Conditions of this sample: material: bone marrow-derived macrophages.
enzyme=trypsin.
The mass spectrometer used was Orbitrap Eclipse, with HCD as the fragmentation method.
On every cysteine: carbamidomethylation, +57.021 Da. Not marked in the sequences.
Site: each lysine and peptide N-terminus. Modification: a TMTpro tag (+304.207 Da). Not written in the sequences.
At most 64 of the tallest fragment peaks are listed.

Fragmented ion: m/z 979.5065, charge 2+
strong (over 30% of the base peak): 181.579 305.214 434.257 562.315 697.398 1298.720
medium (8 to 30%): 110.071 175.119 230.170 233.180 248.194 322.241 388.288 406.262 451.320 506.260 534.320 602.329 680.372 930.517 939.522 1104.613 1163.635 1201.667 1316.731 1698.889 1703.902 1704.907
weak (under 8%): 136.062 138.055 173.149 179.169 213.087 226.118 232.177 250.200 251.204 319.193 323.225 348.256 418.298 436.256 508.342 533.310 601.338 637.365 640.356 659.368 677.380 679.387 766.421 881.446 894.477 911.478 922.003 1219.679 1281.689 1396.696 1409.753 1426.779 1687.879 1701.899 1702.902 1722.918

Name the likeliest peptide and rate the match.
EQPPPLQS(ph)PPQSLR (near certain, 99%)

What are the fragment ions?
y6+ at 697.398, b2+ at 562.315, y12-H3PO4+ at 1298.720, tag ion at 305.214, b1+ at 434.257, p-H3PO4++ at 930.517, y11-H3PO4+ at 1201.667, a2+ at 534.320, a1+ at 406.262, y10-H3PO4+ at 1104.613, y1+ at 175.119, b8-H3PO4+ at 1163.635, y6-NH3+ at 680.372, b3+ at 659.368, y13-H3PO4+ at 1426.779, int. PPLQ at 436.256, y6-H2O+ at 679.387, y11-H3PO4++ at 601.338, y7-H3PO4+ at 766.421, int. PPPLQ at 533.310, y8-H3PO4+ at 894.477, y12+ at 1396.696, int. QP at 226.118

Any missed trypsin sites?
None present.

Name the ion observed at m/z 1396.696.
The ion y12+ accounts for m/z 1396.696: the last 12 residues (PPPLQSPPQSLR), charge 1+.

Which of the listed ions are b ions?
b1, b2 and b3.